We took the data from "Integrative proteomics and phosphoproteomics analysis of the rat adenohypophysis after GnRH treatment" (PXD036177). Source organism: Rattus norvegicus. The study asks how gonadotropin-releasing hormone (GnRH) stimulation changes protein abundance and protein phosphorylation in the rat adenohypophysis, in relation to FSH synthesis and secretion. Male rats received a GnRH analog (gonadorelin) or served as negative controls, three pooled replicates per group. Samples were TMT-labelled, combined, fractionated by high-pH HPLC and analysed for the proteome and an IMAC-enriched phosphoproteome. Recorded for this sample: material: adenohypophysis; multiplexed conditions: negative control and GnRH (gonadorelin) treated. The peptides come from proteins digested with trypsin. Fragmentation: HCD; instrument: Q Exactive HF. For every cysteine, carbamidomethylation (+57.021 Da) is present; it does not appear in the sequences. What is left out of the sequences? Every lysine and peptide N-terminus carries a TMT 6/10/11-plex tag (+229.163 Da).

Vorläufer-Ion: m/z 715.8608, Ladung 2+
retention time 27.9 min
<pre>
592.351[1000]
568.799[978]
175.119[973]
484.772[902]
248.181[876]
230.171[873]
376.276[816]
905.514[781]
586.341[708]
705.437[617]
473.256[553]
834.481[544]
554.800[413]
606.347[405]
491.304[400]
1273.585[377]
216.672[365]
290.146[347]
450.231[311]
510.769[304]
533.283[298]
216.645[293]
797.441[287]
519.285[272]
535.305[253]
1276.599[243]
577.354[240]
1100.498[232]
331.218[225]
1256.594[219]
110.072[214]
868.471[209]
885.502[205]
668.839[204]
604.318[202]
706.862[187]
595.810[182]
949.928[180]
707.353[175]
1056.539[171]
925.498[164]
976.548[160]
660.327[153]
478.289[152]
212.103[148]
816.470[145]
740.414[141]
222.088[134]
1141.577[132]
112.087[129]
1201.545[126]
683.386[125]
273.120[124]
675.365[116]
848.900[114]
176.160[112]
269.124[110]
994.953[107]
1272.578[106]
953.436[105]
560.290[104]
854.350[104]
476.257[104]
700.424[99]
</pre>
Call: TFVYNASEDR - firm, 99%
PTMs: only the fixed ones; Formula: C60[13C]4H96N15[15N]O21; Precursor mass error: +2.1 ppm; Backbone bonds with an ion: 7 of 9; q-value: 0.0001; From protein: Deubiquitinating protein VCPIP1 (Vcpip1, Q8CF97); Residues: 948-957; Species: Rattus norvegicus; Neutral mass: 1429.707 Da
Peak labels: 112.087 is Imm-R-NH3; 175.119 is y1; 230.171 is intact tag; 273.120 is y2-NH3; 290.146 is y2; 331.218 is b1; 478.289 is b2; 577.354 is b3; 706.862 is parent-H2O 2+; 707.353 is parent-NH3 2+; 740.414 is b4; 854.350 is y7; 925.498 is b6; 953.436 is y8; 1100.498 is y9; 1141.577 is b8; 1256.594 is b9